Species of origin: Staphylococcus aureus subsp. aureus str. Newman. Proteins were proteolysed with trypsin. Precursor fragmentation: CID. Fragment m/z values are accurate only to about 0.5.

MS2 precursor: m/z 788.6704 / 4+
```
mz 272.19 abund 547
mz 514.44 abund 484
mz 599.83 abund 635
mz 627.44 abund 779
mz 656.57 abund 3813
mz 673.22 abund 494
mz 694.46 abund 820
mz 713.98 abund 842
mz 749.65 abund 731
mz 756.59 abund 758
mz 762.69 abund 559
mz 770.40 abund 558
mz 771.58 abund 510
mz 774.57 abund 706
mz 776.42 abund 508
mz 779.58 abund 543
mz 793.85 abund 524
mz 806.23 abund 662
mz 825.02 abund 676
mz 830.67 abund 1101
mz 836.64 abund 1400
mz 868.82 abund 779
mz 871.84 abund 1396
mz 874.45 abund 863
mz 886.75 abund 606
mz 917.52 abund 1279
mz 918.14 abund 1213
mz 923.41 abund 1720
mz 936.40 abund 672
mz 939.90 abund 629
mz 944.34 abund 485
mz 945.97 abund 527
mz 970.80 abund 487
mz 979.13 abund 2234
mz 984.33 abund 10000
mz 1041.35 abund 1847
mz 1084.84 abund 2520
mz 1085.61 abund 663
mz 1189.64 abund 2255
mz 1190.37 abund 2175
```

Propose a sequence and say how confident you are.
TVALFIEPISNPQMIAIDVKPYYQLC[+57.0215]K, probability 99%

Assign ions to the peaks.
b3 = 272.19, b5-H2O = 514.44, y9++ = 599.83, b6-H2O = 627.44, y16+++ = 656.57, y5-NH3 or y17+++ = 694.46, y11++ = 713.98, y12++ = 749.65, b7-H2O = 756.59, b14-H2O++ = 762.69, b7 = 774.57, y13++ = 806.23, y21-H2O+++ = 830.67, y21+++ = 836.64, y14++ = 871.84, y6 = 874.45, y23+++ = 923.41, y16++ = 984.33, y17++ = 1041.35, y18++ = 1084.84, y20++ = 1189.64

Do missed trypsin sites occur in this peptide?
Count: 0.

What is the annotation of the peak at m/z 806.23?
The ion at m/z 806.23 is y13++, corresponding to the last 13 residues (IAIDVKPYYQLCK), charge 2+.